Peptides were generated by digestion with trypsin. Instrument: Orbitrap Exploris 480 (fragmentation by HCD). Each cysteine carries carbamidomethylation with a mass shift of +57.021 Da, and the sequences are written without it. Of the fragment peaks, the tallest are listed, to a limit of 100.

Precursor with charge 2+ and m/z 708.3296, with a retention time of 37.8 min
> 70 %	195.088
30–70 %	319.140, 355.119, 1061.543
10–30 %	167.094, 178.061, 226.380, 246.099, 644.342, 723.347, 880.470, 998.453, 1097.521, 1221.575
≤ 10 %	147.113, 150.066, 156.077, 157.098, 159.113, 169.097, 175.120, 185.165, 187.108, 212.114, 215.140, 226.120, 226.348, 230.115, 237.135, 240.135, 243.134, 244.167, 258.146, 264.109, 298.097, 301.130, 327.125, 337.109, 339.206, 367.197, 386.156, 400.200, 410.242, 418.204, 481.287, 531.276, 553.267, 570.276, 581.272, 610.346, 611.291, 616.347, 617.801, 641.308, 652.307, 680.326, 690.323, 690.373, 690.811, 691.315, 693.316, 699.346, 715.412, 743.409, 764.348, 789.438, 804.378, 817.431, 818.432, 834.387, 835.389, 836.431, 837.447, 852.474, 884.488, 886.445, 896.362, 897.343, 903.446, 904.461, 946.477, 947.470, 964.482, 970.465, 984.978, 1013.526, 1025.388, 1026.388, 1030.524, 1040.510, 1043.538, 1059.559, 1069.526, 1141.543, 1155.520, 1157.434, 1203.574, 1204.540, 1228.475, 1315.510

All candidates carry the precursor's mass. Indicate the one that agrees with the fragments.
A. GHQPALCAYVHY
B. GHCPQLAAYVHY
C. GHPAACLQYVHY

B = GHCPQLAAYVHY.

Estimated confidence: confident
Interpreted peaks:
y2	319.140
y4	581.272
y5	652.307
y6	723.347
y7	836.431
y8	964.482
y9	1061.543
y9^2+	531.276
y10	1221.575
y10^2+	611.291
b2	195.088
b3	355.119
b6	693.316
b7	764.348
b8	835.389
b9	998.453
b10	1097.521
y2-H2O	301.130
y3-H2O	400.200
y8-NH3	947.470
y10-NH3	1204.540
b3-H2O	337.109
a2	167.094
a3	327.125
a10	1069.526
internal-PQ	226.120
internal-VH	237.135
internal-HC	298.097
internal-PQLA	410.242
internal-PQLAAY	644.342